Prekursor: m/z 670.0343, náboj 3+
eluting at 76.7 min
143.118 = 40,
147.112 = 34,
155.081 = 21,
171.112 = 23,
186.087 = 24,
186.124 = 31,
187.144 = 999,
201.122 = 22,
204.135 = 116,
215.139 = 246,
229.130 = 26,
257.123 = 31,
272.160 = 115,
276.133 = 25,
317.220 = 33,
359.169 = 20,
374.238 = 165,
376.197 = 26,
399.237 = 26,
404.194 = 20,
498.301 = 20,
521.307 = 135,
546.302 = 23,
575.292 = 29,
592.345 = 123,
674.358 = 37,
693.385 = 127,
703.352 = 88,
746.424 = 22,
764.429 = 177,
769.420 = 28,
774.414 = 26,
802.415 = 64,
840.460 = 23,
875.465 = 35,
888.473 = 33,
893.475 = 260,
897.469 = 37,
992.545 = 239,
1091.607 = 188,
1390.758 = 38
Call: TLGAGAFGK(gg)VVEATAFGLGK
Probability correct: 0.99
Mods: a diglycine remnant of ubiquitin on K9; Error: +1.1 ppm; Bond coverage: 15 of 19; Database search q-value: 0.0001; Protein match: Macrophage colony-stimulating factor 1 receptor (Csf1r, P09581); Location: 585-604; Taxon: Mus musculus
Explained peaks:
143.118 = 40 (int LG-CO),
147.112 = 34 (y1),
155.081 = 21 (none),
171.112 = 23 (int LG),
186.087 = 24 (int GAG),
186.124 = 31 (y2-H2O),
187.144 = 999 (a2),
201.122 = 22 (none),
204.135 = 116 (y2),
215.139 = 246 (b2),
229.130 = 26 (none),
257.123 = 31 (int GAGA),
272.160 = 115 (b3),
276.133 = 25 (int GAF),
317.220 = 33 (y3),
359.169 = 20 (none),
374.238 = 165 (y4),
376.197 = 26 (none),
399.237 = 26 (int GK(gg)V),
404.194 = 20 (none),
498.301 = 20 (int GK(gg)VV),
521.307 = 135 (y5),
546.302 = 23 (y11²⁺),
575.292 = 29 (none),
592.345 = 123 (y6),
674.358 = 37 (none),
693.385 = 127 (y7),
703.352 = 88 (none),
746.424 = 22 (y8-H2O),
764.429 = 177 (y8),
769.420 = 28 (y14²⁺),
774.414 = 26 (none),
802.415 = 64 (none),
840.460 = 23 (none),
875.465 = 35 (y9-H2O),
888.473 = 33 (y18-H2O²⁺),
893.475 = 260 (y9),
897.469 = 37 (y18²⁺),
992.545 = 239 (y10),
1091.607 = 188 (y11),
1390.758 = 38 (y13)

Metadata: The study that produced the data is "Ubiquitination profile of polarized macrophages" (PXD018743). Sample from Mus musculus. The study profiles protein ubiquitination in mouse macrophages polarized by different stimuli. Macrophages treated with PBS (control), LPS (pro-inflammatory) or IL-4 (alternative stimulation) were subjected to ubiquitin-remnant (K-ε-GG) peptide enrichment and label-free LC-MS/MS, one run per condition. Conditions of this sample: material: macrophages; treatment: lipopolysaccharide; extract: K-ε-GG ubiquitin remnant peptide enrichment. enzyme=trypsin. These are HCD spectra acquired on Q Exactive.